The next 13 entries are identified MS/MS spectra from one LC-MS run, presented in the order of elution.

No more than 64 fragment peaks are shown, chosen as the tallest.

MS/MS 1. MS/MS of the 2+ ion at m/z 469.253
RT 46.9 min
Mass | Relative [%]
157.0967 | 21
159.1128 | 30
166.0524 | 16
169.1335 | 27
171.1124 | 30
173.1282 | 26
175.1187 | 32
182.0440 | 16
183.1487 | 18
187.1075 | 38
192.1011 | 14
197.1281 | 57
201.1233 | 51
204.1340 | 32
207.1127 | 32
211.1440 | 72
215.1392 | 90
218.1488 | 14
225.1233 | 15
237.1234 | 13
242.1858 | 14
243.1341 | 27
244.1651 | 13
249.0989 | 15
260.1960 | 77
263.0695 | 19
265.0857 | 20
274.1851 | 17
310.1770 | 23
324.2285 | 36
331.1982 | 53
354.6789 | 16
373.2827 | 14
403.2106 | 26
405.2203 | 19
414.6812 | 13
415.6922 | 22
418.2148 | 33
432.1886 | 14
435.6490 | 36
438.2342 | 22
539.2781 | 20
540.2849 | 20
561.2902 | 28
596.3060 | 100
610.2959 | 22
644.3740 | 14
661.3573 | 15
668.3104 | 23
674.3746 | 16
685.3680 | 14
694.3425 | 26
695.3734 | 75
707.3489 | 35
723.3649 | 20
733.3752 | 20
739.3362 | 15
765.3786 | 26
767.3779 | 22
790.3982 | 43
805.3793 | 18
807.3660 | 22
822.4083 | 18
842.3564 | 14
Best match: EIVGTGAYK
Confidence: secure
Peak labels:
m/z 310.18: y2
m/z 438.23: y4
m/z 539.28: y5
m/z 596.31: y6
m/z 695.37: y7
m/z 243.13: b2
m/z 225.12: b2-H2O
m/z 215.14: a2

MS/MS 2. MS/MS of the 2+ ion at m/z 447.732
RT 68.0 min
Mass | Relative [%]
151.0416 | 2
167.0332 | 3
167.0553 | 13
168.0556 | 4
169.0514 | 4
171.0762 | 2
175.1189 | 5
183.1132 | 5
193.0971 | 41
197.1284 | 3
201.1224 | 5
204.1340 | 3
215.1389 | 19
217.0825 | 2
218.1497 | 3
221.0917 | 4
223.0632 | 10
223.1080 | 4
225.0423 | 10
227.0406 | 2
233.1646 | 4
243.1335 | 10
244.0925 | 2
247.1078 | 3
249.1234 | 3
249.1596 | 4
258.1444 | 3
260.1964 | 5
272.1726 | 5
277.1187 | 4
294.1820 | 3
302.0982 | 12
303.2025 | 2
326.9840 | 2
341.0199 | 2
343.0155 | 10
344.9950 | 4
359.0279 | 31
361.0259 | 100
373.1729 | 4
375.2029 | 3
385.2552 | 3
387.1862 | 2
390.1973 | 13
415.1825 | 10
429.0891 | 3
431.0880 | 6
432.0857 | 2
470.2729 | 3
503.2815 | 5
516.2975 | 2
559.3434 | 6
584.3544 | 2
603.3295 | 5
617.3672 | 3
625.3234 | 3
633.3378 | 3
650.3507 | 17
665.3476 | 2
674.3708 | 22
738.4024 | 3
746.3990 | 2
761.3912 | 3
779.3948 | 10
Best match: GYDADLIK
Confidence: probable
Peak labels:
m/z 260.20: y2
m/z 559.34: y5
m/z 674.37: y6
m/z 221.09: b2
m/z 193.10: a2

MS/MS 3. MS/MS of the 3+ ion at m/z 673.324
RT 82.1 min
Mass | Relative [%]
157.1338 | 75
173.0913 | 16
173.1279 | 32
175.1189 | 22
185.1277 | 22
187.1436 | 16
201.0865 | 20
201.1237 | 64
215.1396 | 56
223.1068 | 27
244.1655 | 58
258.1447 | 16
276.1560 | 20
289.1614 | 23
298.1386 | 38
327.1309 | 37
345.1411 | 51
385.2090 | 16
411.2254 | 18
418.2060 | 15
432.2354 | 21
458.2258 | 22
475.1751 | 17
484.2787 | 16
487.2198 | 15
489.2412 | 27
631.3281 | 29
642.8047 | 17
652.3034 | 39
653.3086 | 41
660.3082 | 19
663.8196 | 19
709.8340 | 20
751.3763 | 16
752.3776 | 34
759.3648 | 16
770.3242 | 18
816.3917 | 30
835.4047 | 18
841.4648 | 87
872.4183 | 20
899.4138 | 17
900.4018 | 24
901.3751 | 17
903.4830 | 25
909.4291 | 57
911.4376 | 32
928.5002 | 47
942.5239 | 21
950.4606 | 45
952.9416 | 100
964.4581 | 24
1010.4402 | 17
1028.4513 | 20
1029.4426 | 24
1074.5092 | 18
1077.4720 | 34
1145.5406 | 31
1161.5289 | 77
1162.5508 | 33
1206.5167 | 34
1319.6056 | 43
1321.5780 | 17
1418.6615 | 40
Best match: ISGENVVLEEEEEREEK
Confidence: secure
Peak labels:
m/z 276.16: y2
m/z 1077.47: y8
m/z 1206.52: y9
m/z 1319.61: y10
m/z 660.31: y10++
m/z 1418.66: y11
m/z 709.83: y11++
m/z 759.36: y12++
m/z 816.39: y13++
m/z 909.43: y15++
m/z 952.94: y16++
m/z 201.12: b2
m/z 258.14: b3
m/z 173.13: a2
Probable co-eluting peptide: DSIEM(ox)VYAENR/2 at m/z 671.80, with y1 175.12, y2 289.16, y3 418.21, y4 489.24, y5 652.30, y6 751.38

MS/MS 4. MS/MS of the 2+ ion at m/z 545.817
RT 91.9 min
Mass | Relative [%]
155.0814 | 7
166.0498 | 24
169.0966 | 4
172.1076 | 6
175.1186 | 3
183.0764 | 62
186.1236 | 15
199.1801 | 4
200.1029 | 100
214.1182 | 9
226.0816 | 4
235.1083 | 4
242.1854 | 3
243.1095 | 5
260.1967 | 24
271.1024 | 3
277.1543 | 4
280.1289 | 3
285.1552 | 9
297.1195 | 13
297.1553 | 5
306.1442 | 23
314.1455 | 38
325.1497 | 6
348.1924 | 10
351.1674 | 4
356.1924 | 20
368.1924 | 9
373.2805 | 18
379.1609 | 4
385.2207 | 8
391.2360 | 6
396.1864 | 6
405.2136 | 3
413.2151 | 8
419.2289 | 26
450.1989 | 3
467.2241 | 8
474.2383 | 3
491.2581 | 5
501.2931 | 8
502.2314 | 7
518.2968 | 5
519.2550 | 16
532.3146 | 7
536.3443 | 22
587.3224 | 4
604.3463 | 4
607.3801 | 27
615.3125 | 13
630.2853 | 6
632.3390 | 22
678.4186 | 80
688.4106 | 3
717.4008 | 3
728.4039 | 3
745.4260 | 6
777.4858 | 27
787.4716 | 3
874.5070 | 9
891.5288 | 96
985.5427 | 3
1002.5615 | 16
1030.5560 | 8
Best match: AQNVAAYLIK
Confidence: secure
Peak labels:
m/z 260.20: y2
m/z 373.28: y3
m/z 536.34: y4
m/z 607.38: y5
m/z 678.42: y6
m/z 777.49: y7
m/z 891.53: y8
m/z 200.10: b2
m/z 314.15: b3
m/z 413.22: b4
m/z 242.19: y2-H2O
m/z 874.51: y8-NH3
m/z 1002.56: y9-NH3
m/z 183.08: b2-NH3
m/z 297.12: b3-NH3
m/z 396.19: b4-NH3
m/z 467.22: b5-NH3
m/z 172.11: a2
m/z 385.22: a4
m/z 186.12: int NV-CO
m/z 214.12: int NV
m/z 235.11: int AY
m/z 243.11: int QN
m/z 277.15: int YL
m/z 285.16: int NVA
m/z 306.14: int AAY
m/z 348.19: int AYL
m/z 356.19: int NVAA
m/z 405.21: int VAAY
m/z 419.23: int AAYL

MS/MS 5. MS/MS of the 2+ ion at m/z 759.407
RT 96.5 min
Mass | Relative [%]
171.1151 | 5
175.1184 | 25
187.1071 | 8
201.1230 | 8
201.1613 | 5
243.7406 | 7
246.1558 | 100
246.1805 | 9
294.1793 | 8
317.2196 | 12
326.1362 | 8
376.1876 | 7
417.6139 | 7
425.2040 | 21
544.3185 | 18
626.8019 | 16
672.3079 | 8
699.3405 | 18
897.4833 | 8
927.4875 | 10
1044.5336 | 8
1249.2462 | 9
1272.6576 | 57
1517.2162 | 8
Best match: ALNREDVVFLDAR
Confidence: probable
Peak labels:
m/z 175.12: y1
m/z 246.16: y2
m/z 699.34: b6
m/z 897.48: b8
m/z 1272.66: b11
m/z 376.19: int FLD

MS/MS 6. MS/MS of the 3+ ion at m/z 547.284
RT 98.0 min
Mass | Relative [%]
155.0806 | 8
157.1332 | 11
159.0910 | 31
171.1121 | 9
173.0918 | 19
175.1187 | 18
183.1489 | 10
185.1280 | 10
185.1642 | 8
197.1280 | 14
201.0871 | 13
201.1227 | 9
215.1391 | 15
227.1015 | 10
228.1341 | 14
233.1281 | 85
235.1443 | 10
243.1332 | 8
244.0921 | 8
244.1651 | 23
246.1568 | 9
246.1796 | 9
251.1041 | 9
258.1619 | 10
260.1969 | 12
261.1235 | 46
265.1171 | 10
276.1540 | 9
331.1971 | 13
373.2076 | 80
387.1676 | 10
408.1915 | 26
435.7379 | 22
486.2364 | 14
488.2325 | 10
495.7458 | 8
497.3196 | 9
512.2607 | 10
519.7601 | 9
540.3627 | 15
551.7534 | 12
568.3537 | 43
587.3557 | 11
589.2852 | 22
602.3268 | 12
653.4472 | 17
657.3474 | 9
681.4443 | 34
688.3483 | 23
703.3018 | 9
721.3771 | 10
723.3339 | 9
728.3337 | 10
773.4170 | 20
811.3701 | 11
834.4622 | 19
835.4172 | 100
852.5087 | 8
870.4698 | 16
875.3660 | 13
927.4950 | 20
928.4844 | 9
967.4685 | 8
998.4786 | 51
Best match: AEWVVQGPGENAGVVK
Confidence: secure
Peak labels:
m/z 246.18: y2
m/z 587.36: y6
m/z 773.42: y8
m/z 870.47: y9
m/z 435.74: y9++
m/z 927.50: y10
m/z 201.09: b2
m/z 387.17: b3
m/z 486.24: b4
m/z 519.76: y11-NH3++
m/z 173.09: a2
m/z 159.09: immonium W

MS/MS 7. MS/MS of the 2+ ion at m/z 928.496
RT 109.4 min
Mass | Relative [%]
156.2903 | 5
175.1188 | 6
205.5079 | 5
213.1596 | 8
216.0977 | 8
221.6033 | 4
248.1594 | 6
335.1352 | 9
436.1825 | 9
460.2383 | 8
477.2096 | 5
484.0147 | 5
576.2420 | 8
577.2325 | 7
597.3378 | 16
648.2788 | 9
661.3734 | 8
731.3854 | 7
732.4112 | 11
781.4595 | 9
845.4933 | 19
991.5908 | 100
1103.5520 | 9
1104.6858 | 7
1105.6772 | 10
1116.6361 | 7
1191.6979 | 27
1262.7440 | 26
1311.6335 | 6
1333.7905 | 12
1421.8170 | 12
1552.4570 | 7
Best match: YGNTSAASIPIALHEAIK
Confidence: secure
Peak labels:
m/z 597.34: y5
m/z 781.46: y7
m/z 991.59: y9
m/z 1104.69: y10
m/z 1191.70: y11
m/z 1262.74: y12
m/z 1333.79: y13
m/z 335.14: b3
m/z 436.18: b4
m/z 576.24: b6-H2O
m/z 577.23: b6-NH3
m/z 216.10: int NT

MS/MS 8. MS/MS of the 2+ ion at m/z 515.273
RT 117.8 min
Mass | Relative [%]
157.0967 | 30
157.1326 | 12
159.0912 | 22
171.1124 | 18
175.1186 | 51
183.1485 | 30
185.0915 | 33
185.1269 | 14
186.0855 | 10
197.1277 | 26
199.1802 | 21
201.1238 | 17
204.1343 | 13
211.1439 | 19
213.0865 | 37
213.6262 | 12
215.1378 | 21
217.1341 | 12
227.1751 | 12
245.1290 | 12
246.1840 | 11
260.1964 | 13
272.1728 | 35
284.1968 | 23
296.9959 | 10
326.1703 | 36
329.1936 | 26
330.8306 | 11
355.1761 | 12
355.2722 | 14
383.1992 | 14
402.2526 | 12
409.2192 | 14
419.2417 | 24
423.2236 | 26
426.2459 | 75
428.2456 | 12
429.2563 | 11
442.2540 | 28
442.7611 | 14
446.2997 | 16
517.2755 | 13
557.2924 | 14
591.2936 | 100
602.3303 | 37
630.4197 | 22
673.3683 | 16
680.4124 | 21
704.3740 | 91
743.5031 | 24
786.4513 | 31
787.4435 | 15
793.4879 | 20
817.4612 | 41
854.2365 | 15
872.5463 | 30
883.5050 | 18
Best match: DPLLGDMIR
Confidence: secure
Peak labels:
m/z 175.12: y1
m/z 419.24: y3
m/z 591.29: y5
m/z 704.37: y6
m/z 817.46: y7
m/z 213.09: b2
m/z 326.17: b3
m/z 185.09: a2
m/z 284.20: int LLG

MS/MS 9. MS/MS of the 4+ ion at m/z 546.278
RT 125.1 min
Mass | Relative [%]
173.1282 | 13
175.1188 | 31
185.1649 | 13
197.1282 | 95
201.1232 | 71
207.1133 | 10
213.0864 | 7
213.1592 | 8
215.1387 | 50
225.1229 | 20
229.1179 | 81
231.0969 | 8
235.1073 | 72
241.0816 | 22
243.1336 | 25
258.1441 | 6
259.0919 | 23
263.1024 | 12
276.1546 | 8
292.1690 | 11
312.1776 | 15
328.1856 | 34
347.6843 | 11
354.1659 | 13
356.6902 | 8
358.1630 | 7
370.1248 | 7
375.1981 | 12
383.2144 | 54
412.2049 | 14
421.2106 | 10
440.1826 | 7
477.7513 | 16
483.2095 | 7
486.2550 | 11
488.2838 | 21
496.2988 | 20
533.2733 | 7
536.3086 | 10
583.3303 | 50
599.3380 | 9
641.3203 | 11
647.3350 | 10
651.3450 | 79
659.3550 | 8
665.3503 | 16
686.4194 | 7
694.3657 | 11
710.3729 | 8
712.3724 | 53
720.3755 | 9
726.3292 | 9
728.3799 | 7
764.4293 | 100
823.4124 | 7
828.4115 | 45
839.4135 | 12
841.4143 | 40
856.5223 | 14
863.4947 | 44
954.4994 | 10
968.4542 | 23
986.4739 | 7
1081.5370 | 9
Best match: EIEEELKDLELEESIAHR
Confidence: secure
Peak labels:
m/z 175.12: y1
m/z 312.18: y2
m/z 383.21: y3
m/z 496.30: y4
m/z 583.33: y5
m/z 292.17: y5++
m/z 712.37: y6
m/z 356.69: y6++
m/z 841.41: y7
m/z 421.21: y7++
m/z 954.50: y8
m/z 477.75: y8++
m/z 720.38: y12++
m/z 243.13: b2
m/z 986.47: b8
m/z 694.37: y6-H2O
m/z 347.68: y6-H2O++
m/z 823.41: y7-H2O
m/z 412.20: y7-H2O++
m/z 533.27: y9-H2O++
m/z 225.12: b2-H2O
m/z 354.17: b3-H2O
m/z 483.21: b4-H2O
m/z 968.45: b8-H2O
m/z 1081.54: b9-H2O
m/z 215.14: a2
m/z 358.16: int DLE
m/z 486.26: int ELKD
Probable co-eluting peptide: DLVIYLAER/2 at m/z 546.31, with b2 229.12, b3 328.19, y3 375.20, y4 488.28, y5 651.35, y6 764.43, y7 863.49

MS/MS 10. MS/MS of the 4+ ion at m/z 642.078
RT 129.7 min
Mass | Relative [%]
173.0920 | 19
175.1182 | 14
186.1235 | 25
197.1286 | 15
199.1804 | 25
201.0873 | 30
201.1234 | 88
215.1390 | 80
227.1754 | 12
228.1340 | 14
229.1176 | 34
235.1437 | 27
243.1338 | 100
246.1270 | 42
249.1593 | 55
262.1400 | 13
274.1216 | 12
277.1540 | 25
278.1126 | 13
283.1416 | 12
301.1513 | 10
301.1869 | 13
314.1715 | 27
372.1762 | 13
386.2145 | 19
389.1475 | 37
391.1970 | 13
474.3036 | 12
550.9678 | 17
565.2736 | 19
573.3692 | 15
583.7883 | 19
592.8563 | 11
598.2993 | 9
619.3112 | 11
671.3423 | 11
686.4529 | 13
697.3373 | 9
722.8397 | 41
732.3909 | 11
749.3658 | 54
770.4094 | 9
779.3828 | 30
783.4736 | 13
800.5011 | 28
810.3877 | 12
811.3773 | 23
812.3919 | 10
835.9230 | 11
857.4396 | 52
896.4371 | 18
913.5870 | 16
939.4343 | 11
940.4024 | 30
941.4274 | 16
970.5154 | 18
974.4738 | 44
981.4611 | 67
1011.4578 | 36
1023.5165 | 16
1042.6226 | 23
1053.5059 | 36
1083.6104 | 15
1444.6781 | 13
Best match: LEIYVGGYLLYDGKPHDENLEK
Confidence: probable
Peak labels:
m/z 981.46: y8
m/z 583.79: y10++
m/z 1444.68: y12
m/z 722.84: y12++
m/z 779.38: y13++
m/z 835.92: y14++
m/z 974.47: y17++
m/z 243.13: b2
m/z 732.39: b7
m/z 215.14: a2
m/z 278.11: int GGY
m/z 301.15: int DGK
m/z 391.20: int GGYL
Probable co-eluting peptide: AELISVFVYDK/2 at m/z 642.35, with b2 201.09, y2 262.14, b3 314.17, y5 671.34, y6 770.41, y7 857.44, y9 1083.61

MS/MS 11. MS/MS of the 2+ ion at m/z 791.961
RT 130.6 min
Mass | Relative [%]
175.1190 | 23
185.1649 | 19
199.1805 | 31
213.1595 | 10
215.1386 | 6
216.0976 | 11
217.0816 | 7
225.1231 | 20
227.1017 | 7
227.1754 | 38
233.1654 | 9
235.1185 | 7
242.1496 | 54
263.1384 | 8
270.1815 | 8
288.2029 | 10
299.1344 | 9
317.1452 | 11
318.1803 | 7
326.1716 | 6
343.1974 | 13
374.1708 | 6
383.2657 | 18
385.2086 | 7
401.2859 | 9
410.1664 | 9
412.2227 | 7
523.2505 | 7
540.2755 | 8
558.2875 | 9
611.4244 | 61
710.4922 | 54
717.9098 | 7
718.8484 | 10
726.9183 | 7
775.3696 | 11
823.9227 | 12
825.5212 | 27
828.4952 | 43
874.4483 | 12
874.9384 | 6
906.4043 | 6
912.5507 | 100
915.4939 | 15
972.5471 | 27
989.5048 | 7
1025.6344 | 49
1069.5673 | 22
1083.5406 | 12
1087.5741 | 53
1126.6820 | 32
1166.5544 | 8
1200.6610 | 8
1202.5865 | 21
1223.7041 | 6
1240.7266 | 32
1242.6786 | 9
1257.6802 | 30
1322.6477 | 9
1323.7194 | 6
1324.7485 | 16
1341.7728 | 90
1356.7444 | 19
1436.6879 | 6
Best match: IQTNTLSDVPLLIR
Confidence: secure
Peak labels:
m/z 175.12: y1
m/z 288.20: y2
m/z 401.29: y3
m/z 611.42: y5
m/z 710.49: y6
m/z 825.52: y7
m/z 912.55: y8
m/z 1025.63: y9
m/z 1126.68: y10
m/z 1240.73: y11
m/z 1341.77: y12
m/z 242.15: b2
m/z 343.20: b3
m/z 558.29: b5
m/z 1223.70: y11-NH3
m/z 1324.75: y12-NH3
m/z 225.12: b2-NH3
m/z 326.17: b3-NH3
m/z 540.28: b5-H2O
m/z 215.14: int TL
m/z 216.10: int TN
m/z 299.13: int TNT-H2O
m/z 317.15: int TNT
Probable co-eluting peptide: IIVGIDGSPASLIATR/2 at m/z 791.96, with b2 227.18, b4 383.27, y8 828.50, y10 972.55, y11 1087.57, y12 1200.66, y13 1257.68, y14 1356.74

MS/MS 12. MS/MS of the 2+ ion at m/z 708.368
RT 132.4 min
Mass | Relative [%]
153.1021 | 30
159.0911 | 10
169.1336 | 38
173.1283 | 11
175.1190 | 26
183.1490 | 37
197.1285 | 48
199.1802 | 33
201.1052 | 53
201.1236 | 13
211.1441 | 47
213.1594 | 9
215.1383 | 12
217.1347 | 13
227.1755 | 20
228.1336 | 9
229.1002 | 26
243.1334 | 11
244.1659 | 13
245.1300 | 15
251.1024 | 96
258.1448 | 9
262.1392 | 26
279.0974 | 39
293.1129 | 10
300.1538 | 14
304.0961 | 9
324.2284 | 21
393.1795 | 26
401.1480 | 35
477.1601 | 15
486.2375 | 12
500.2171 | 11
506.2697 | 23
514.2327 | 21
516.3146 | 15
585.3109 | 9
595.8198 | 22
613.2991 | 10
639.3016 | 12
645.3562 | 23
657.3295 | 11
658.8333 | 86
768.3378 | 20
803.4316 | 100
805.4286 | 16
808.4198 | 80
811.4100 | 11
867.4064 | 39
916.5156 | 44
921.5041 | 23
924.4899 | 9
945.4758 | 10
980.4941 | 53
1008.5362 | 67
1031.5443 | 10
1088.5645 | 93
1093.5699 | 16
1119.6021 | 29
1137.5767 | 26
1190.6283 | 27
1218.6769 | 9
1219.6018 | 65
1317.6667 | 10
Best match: VPMGDLPSILMDK
Confidence: secure
Peak labels:
m/z 262.14: y2
m/z 393.18: y3
m/z 803.43: y7
m/z 916.52: y8
m/z 1031.54: y9
m/z 1088.56: y10
m/z 1219.60: y11
m/z 658.83: y12++
m/z 197.13: b2
m/z 500.22: b5
m/z 613.30: b6
m/z 169.13: a2
m/z 304.10: int MGD
m/z 401.15: int PMGD
m/z 514.23: int PMGDL
m/z 657.33: int PSILMD
Probable co-eluting peptide: ILPLIVEAYEEK/2 at m/z 708.90, with b2 227.18, b3 324.23, y5 639.30, y6 768.34, y7 867.41, y8 980.49, y9 1093.57, y10 1190.63

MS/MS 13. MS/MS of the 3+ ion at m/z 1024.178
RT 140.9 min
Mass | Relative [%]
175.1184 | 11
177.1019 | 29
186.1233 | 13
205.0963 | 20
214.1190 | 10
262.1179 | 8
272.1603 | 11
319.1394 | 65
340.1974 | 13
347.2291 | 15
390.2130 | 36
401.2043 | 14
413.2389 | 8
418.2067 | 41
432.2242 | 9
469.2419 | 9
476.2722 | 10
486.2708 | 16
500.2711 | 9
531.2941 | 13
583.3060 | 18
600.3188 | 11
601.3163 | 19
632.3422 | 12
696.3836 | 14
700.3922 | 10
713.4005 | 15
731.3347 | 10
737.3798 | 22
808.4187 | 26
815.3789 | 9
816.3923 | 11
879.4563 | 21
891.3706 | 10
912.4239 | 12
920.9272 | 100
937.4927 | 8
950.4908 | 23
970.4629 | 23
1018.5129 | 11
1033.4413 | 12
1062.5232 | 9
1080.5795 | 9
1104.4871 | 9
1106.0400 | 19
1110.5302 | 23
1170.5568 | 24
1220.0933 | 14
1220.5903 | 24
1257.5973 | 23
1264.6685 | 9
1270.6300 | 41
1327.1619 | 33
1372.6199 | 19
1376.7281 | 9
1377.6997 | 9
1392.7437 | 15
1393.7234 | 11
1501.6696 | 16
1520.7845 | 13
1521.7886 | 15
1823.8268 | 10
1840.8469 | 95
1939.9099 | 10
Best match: GFNVLTVESALVPNKEDFC(cam)AAANFESLK
Confidence: secure
Peak labels:
m/z 347.23: y3
m/z 476.27: y4
m/z 737.38: y6
m/z 808.42: y7
m/z 879.46: y8
m/z 950.49: y9
m/z 1110.53: y10
m/z 1257.60: y11
m/z 1372.62: y12
m/z 1501.67: y13
m/z 815.38: y14++
m/z 1840.85: y16
m/z 920.93: y16++
m/z 1939.91: y17
m/z 970.46: y17++
m/z 1062.52: y19++
m/z 1106.04: y20++
m/z 1170.56: y21++
m/z 1220.09: y22++
m/z 1270.63: y23++
m/z 1327.16: y24++
m/z 205.10: b2
m/z 319.14: b3
m/z 418.21: b4
m/z 531.29: b5
m/z 632.34: b6
m/z 1018.51: b10
m/z 1823.83: y16-NH3
m/z 912.42: y16-NH3++
m/z 713.40: b7-H2O
m/z 177.10: a2
m/z 390.21: a4
m/z 186.12: int NV-CO
m/z 214.12: int NV
m/z 262.12: int FN
m/z 272.16: int SAL
m/z 340.20: int PNK
m/z 401.20: int ESAL
m/z 469.24: int PNKE
m/z 731.33: int PNKEDF
m/z 1220.59: y22++ M+1

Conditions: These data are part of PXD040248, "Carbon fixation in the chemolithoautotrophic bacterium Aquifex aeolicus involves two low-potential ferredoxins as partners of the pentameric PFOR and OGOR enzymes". The analysed material came from Aquifex aeolicus. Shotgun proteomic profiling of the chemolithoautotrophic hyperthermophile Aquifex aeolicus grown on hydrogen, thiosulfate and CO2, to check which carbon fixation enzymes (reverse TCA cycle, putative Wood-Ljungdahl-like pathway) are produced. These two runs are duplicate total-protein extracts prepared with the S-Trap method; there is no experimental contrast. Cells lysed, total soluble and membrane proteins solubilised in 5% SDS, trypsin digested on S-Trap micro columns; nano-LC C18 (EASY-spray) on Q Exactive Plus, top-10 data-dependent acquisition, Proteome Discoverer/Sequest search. Sample conditions: strain: VF5; material: cells; medium: SME mineral medium with thiosulfate under H2/CO2; time: late exponential phase; extract: total protein extract (5% SDS), S-Trap digestion. Digest: trypsin. Fragmentation was done with HCD.